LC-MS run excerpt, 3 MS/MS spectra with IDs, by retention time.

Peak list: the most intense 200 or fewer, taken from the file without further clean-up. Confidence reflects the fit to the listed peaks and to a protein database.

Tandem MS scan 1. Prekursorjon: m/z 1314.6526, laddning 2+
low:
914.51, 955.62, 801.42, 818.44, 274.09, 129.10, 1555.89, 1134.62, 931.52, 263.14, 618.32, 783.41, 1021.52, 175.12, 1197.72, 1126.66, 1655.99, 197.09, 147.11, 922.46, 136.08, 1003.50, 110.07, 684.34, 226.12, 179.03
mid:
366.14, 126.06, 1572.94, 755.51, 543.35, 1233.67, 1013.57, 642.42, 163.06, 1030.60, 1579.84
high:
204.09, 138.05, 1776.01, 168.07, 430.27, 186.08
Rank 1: VYIN[+1054.3700]QTVIVIPVSK at M+1
Conf.: fairly high, 90%
Runners-up: none
Share of listed intensity explained: 85%; Bond coverage: 8 of 13; From protein: Leucine-rich repeat-containing protein 37A-like (AOXY_G4482, A0AAD8LN80); Observed mass: 2627.291 Da (M+1 peak); Order not fixed by the main ion series: V1-Y2, N4-Q5, T6-V7, P11-S13
Annotated peaks:
- 204.09: oxonium HexNAc
- 138.05: oxonium HexNAc fragment
- 1776.01: Y1+
- 168.07: oxonium HexNAc-2H2O
- 430.27: y4+
- 186.08: oxonium HexNAc-H2O
- 366.14: oxonium HexHexNAc
- 1572.94: Y0+
- 755.51: y7+
- 543.35: y5+
- 1013.57: b9-NH3+
- 642.42: y6+
- 1030.60: b9+
- 955.62: y9+
- 801.42: b7-NH3+
- 818.44: b7+
- 129.10: y1-H2O+
- 931.52: b8+
- 263.14: b2+
- 618.32: b5+
- 1197.72: y11+
- 1126.66: b10-NH3+
- 147.11: y1+
- 136.08: Imm-Y

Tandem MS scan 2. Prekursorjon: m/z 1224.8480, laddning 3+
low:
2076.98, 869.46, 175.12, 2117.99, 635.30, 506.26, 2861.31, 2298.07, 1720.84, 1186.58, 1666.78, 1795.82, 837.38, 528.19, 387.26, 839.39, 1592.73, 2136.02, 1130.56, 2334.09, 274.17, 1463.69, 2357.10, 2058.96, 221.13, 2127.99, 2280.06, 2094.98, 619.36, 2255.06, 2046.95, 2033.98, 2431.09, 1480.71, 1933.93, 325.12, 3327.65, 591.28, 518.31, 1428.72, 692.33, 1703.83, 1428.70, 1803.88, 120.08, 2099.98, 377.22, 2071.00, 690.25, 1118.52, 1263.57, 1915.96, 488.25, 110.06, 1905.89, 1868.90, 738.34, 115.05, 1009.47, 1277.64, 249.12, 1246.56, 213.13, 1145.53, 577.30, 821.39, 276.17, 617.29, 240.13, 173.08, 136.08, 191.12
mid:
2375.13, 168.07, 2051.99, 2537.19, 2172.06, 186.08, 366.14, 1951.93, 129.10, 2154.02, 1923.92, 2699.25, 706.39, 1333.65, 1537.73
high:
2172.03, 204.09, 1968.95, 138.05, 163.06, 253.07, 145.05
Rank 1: TFKEEGFFN[+1702.5813]YSTMLVR at M+1
Conf.: fairly high, 90%
Runners-up: none
Share of listed intensity explained: 58%; Bond coverage: 11 of 15; Observed mass: 3671.522 Da (M+1 peak); Order not fixed by the main ion series: T1-F2, F8-N9, M13-V15
Annotated peaks:
- 2172.03: Y1+
- 204.09: oxonium HexNAc
- 1968.95: Y0+
- 138.05: oxonium HexNAc fragment
- 2375.13: Y2+
- 168.07: oxonium HexNAc-2H2O
- 2537.19: Y3+
- 186.08: oxonium HexNAc-H2O
- 366.14: oxonium HexHexNAc
- 706.39: y6+
- 869.46: y7+
- 175.12: y1+
- 635.30: b5+
- 506.26: b4+
- 1720.84: y14+
- 528.19: oxonium Hex2HexNAc
- 839.39: b7+
- 1592.73: y13+
- 1130.56: y9+
- 1463.69: y12+
- 221.13: a2+
- 619.36: y5+
- 518.31: y4+
- 692.33: b6+
- 120.08: Imm-F
- 377.22: b3+
- 276.17: int FK

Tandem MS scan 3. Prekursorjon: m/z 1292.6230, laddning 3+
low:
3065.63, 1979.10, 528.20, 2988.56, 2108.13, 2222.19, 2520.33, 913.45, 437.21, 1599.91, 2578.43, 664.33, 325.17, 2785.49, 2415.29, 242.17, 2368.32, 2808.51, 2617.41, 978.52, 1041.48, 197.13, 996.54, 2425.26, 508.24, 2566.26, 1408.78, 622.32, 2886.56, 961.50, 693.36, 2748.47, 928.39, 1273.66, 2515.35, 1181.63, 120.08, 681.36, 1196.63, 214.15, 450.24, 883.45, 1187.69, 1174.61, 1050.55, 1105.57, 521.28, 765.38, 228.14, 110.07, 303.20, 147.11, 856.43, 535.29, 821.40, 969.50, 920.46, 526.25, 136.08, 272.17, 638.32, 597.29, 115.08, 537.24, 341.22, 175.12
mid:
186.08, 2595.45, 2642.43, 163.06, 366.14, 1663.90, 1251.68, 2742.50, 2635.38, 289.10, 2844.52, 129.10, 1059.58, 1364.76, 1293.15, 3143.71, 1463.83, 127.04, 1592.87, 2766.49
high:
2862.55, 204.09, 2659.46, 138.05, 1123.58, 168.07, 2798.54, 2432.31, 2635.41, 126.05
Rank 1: GGLPLN[+1216.4229]ETTIAEVLKPLGYATAM[+15.9949]VGK
Conf.: fairly high, 90%
Runners-up: none
Share of listed intensity explained: 66%; Bond coverage: 18 of 25; Observed mass: 3874.847 Da; Order not fixed by the main ion series: G1-L3, P4-L5, P16-L17, V24-K26
Annotated peaks:
- 2862.55: Y1+
- 204.09: oxonium HexNAc
- 2659.46: Y0+
- 138.05: oxonium HexNAc fragment
- 1123.58: y11+
- 168.07: oxonium HexNAc-2H2O
- 2432.31: y23+
- 186.08: oxonium HexNAc-H2O
- 366.14: oxonium HexHexNAc
- 1663.90: y16+
- 1251.68: y12+
- 1059.58: y11-CH4SO+
- 1364.76: y13+
- 1463.83: y14+
- 1592.87: y15+
- 3065.63: Y2+
- 1979.10: y19+
- 528.20: oxonium Hex2HexNAc
- 2108.13: y20+
- 2222.19: y21+
- 913.45: y9+
- 1599.91: y16-CH4SO+
- 664.33: b7-NH3+
- 2415.29: y23-NH3+
- 2368.32: y23-CH4SO+
- 978.52: b10-H2O+
- 996.54: b10+
- 1408.78: b14+
- 622.32: y6+
- 693.36: y7+
- 681.36: b7+
- 1196.63: b12+
- 450.24: y4+
- 883.45: b9+
- 1187.69: y12-CH4SO+
- 1050.55: b11-NH3+
- 1105.57: y11-H2O+
- 521.28: y5+
- 765.38: b8-NH3+
- 303.20: y3+
- 856.43: y8+
- 535.29: b6-NH3+
- 136.08: Imm-Y

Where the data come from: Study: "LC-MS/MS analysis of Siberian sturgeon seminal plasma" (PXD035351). Sample source (organism): Acipenser baerii. Seminal plasma by double centrifugation, 3 kDa concentration; TCEP reduction, MMTS alkylation, trypsin digestion, HLB desalting; Evosep One with C18 column, Orbitrap Exploris 480 DDA HCD, four MS1 ranges (350-600, 600-800, 800-1400, 350-1400 m/z). Experimental condition: material: seminal plasma; treatment: LH-RH injection. Protein digestion was performed with trypsin. The data come from Orbitrap Exploris 480.